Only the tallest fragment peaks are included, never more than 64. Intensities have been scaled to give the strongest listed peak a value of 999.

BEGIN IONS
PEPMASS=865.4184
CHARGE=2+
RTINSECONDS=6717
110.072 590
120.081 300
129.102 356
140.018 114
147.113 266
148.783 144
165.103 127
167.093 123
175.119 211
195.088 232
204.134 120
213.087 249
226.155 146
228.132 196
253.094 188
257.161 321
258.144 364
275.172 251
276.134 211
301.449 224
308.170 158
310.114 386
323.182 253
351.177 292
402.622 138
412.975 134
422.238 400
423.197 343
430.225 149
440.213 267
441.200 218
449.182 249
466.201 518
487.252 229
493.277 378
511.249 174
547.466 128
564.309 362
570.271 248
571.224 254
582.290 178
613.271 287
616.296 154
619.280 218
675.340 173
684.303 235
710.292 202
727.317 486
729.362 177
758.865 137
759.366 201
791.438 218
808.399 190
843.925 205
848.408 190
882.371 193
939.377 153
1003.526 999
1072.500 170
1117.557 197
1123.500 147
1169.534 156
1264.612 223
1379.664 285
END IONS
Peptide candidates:
1. [Carbamyl]-LGHDFNPDVQAAFQK (80%)
Ion assignments: 147.113 (y1+) | 275.172 (y2+) | 422.238 (y3+) | 493.277 (y4+) | 564.309 (y5+) | 791.438 (y7+) | 1003.526 (y9+) | 1117.557 (y10+) | 1264.612 (y11+) | 1379.664 (y12+) | 758.865 (y13++) | 351.177 (b3+) | 466.201 (b4+) | 613.271 (b5+) | 727.317 (b6+) | 939.377 (b8+) | 619.280 (b11++) | 257.161 (y2-H2O+) | 258.144 (y2-NH3+) | 675.340 (y6-NH3+) | 710.292 (b6-NH3+) | 129.102 (a1+) | 323.182 (a3+) | 167.093 (int(GH-CO)) | 195.088 (int(GH)) | 213.087 (int(PD)) | 228.132 (int(VQ)) | 253.094 (int(HD)) | 276.134 (int(FQ)) | 310.114 (int(GHD)) | 440.213 (int(PDVQ)) | 511.249 (int(PDVQA)) | 582.290 (int(PDVQAA)) | 110.072 (immonium H) | 120.081 (immonium F) | 759.366 (y13++ M+1)

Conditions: Source species: Sus scrofa domesticus. Protease: trypsin. Spectra were acquired by HCD fragmentation; the instrument was Q Exactive HF.